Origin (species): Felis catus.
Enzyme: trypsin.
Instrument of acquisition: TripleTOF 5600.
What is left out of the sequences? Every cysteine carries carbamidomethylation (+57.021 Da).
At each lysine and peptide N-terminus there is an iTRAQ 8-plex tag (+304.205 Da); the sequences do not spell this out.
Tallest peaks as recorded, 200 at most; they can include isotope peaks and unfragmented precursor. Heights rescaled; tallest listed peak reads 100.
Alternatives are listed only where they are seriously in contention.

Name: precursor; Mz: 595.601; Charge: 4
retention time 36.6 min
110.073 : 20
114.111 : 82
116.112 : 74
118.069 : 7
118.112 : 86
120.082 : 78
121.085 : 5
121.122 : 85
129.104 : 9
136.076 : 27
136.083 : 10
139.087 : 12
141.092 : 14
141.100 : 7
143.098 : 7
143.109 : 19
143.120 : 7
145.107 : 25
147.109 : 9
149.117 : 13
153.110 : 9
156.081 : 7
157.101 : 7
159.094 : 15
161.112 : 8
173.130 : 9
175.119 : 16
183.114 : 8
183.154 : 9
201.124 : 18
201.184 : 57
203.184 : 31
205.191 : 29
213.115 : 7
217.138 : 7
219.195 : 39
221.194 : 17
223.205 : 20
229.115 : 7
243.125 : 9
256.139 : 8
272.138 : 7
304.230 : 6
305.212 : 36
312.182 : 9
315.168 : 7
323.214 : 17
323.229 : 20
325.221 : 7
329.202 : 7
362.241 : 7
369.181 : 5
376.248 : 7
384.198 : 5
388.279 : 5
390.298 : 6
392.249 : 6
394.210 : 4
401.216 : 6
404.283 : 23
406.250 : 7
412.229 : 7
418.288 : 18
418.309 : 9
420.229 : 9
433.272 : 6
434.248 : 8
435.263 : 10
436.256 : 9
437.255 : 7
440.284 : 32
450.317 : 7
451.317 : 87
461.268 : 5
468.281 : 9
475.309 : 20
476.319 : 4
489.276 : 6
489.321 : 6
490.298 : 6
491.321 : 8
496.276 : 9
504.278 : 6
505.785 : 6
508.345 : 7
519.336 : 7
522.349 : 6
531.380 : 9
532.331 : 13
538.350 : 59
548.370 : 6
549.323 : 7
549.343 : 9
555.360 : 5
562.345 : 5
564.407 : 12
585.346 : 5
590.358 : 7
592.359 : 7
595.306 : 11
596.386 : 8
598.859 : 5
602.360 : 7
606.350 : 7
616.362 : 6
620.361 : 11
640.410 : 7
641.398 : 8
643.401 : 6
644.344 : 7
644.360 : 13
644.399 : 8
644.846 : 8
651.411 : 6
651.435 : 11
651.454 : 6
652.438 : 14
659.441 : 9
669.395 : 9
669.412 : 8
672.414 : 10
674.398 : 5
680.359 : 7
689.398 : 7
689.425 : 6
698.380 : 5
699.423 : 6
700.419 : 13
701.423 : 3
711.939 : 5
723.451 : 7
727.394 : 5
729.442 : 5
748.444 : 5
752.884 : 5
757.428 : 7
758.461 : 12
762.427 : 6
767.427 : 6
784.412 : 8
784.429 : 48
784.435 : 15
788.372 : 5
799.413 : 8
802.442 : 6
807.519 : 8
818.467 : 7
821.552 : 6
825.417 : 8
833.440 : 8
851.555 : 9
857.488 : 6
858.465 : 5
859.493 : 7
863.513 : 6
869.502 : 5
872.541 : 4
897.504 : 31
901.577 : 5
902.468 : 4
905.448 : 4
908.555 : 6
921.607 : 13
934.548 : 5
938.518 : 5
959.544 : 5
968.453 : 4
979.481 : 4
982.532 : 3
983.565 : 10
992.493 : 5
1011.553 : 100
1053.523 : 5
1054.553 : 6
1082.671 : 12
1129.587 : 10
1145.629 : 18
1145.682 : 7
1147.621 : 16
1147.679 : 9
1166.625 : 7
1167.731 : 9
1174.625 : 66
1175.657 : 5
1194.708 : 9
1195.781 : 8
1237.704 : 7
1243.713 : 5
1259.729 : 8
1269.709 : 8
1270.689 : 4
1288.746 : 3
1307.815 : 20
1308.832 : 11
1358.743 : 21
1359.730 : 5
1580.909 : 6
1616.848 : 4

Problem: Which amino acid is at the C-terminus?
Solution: Lysine, K.

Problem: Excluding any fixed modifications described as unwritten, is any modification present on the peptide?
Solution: Nope.

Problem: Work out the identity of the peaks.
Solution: 110.073: imm H; 114.111: tag reporter; 116.112: tag reporter; 118.112: tag reporter; 121.122: tag reporter; 136.076: imm Y; 305.212: whole tag; 404.283: b1; 451.317: y1; 475.309: b2; 504.278: internal INYL; 532.331: b3; 538.350: y2; 644.360: b9²⁺; 651.435: y3; 669.395: b4; 784.429: b5; 821.552: y5; 897.504: b6; 908.555: y6; 983.565: a7; 1011.553: b7; 1174.625: b8; 1269.709: b9-H2O; 1270.689: b9-NH3; 1358.743: b10

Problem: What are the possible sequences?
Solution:
#1 VAGHDINYLALSGILSK: secure

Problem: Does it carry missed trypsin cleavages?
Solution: Zero missed sites.

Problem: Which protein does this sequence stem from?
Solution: Alpha-methylacyl-CoA racemase (SLC45A2, A0ABI7Y157), residues 119 to 135.